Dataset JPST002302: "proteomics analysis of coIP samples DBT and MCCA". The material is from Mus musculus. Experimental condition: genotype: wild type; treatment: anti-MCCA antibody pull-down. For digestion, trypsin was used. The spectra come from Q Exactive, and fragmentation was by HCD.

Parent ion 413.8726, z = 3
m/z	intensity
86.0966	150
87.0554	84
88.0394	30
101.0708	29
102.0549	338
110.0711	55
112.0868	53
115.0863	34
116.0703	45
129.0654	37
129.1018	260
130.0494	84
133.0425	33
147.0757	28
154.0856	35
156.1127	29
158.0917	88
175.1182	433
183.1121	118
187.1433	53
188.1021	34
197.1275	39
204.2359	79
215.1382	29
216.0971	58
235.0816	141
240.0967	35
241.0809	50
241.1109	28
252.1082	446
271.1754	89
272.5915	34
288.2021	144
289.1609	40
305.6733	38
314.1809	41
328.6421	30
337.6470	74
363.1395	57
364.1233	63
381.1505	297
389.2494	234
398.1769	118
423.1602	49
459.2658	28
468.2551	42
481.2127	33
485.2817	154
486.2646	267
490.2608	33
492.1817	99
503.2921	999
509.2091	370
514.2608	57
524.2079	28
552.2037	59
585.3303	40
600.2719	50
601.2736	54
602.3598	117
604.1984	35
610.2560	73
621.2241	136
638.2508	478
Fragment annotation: 86.0966 -> L/I immonium, 87.0554 -> a_1, 101.0708 -> Q immonium, 102.0549 -> E immonium, 110.0711 -> H immonium, 112.0868 -> R-NH3 immonium, 158.0917 -> y_1-NH3, 175.1182 -> y_1, 187.1433 -> TL-CO internal, 188.1021 -> NT-CO internal, 197.1275 -> TL-H2O internal, 215.1382 -> TL internal, 216.0971 -> NT internal, 235.0816 -> b_2-NH3, 252.1082 -> b_2, 271.1754 -> y_2-NH3, 288.2021 -> y_2, 363.1395 -> b_3-H2O, 364.1233 -> b_3-NH3, 381.1505 -> b_3, 389.2494 -> y_3, 481.2127 -> a_4, 485.2817 -> y_4-H2O, 486.2646 -> y_4-NH3, 492.1817 -> b_4-NH3, 503.2921 -> y_4, 509.2091 -> b_4, 524.2079 -> HEQE internal, 585.3303 -> y_5-NH3, 602.3598 -> y_5, 610.2560 -> a_5, 621.2241 -> b_5-NH3, 638.2508 -> b_5
Call: NHEQEVNTLR 99%
PTMs: none | Chemical formula: C50H82N18O19 | Error: -3.5 ppm | Bonds covered: 8 of 9 | Source protein: Keratin, type I cuticular Ha3-I (Krt33a, Q8K0Y2) | Location: 193-202 | Protein's organism: Mus musculus | Order not fixed by the main ion series: N1-H2